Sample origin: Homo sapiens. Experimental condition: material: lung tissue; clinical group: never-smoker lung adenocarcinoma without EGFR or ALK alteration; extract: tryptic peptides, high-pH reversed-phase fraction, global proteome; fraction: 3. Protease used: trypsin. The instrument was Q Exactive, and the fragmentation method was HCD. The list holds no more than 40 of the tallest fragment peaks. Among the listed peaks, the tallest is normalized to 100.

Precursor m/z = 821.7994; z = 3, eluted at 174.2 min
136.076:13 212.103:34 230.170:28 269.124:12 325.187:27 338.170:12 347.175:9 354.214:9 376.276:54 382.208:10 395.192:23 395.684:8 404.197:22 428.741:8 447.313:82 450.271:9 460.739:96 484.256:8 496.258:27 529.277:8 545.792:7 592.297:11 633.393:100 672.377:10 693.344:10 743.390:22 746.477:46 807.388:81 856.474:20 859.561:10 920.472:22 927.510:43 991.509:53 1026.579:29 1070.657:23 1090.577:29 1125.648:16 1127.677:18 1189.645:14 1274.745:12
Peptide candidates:
- [TMT6plex]-M[Oxidation]TNTNLAVVFGPNLLWAK[TMT6plex], firm, 99%
Molecular formula: C108[13C]8H185N25[15N]2O29S; Precursor mass error: +0.1 ppm; Observed mass: 2462.376 Da
Fragment assignments:
212.103 → internal PN
230.170 → cleaved tag
269.124 → internal GPN
325.187 → internal PNL
376.276 → y_1
382.208 → internal GPNL
447.313 → y_2
592.297 → b_3
633.393 → y_3
693.344 → b_4
743.390 → b_5-CH4SO
746.477 → y_4
807.388 → b_5
856.474 → b_6-CH4SO
859.561 → y_5
920.472 → b_6
927.510 → b_7-CH4SO
991.509 → b_7
1026.579 → b_8-CH4SO
1070.657 → y_7
1090.577 → b_8
1125.648 → b_9-CH4SO
1127.677 → y_8
1189.645 → b_9
1274.745 → y_9